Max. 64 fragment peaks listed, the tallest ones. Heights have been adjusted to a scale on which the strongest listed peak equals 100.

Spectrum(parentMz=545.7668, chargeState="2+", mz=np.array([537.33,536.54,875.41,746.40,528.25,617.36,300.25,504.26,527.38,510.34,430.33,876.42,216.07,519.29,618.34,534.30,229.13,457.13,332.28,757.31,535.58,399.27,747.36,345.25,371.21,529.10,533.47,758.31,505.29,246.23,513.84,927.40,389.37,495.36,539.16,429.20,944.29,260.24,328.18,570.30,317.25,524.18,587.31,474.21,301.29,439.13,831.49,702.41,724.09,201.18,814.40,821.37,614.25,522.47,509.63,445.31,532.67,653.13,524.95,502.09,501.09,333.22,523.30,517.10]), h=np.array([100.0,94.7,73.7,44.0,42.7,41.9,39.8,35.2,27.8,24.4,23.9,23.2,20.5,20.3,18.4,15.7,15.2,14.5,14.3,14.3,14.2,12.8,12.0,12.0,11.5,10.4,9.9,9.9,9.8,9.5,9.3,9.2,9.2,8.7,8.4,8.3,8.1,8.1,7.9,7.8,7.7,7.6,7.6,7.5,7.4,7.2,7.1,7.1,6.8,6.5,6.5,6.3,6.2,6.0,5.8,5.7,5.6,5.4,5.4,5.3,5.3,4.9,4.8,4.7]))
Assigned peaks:
260.24: y2 +IK
389.37: y3 +E
504.26: y4 +D
617.36: y5 +L
746.40: y6 +E
875.41: y7 +E
495.36: y8++ +N
216.07: b2 +TN
345.25: b3 +E
474.21: b4 +E
587.31: b5 +L
702.41: b6 +D
944.29: b8 +EI
371.21: y3-H2O
300.25: y5-H2O++
328.18: b3-NH3
457.13: b4-NH3
570.30: b5-NH3
814.40: b7-NH3
927.40: b8-NH3
317.25: a3
536.54: prec-H2O++
505.29: y4 iso1
618.34: y5 iso1
747.36: y6 iso1
876.42: y7 iso1
ID: TNEELDEIK - confident
PTMs: none
Molecular formula: C45H75N11O20
Precursor error: +0.1 ppm
Intensity explained: 52%
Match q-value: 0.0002
Precursor neutral mass: 1089.519 Da
Order taken from the database: none

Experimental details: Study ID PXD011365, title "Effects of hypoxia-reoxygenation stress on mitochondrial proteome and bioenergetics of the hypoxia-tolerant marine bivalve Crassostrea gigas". The sample was obtained from Magallana gigas. Recorded for this sample: material: gill mitochondria; extract: phosphoprotein-enriched mitochondrial proteins. Proteins were digested with trypsin. Fragments were measured at unit resolution, so match them within 0.5 m/z.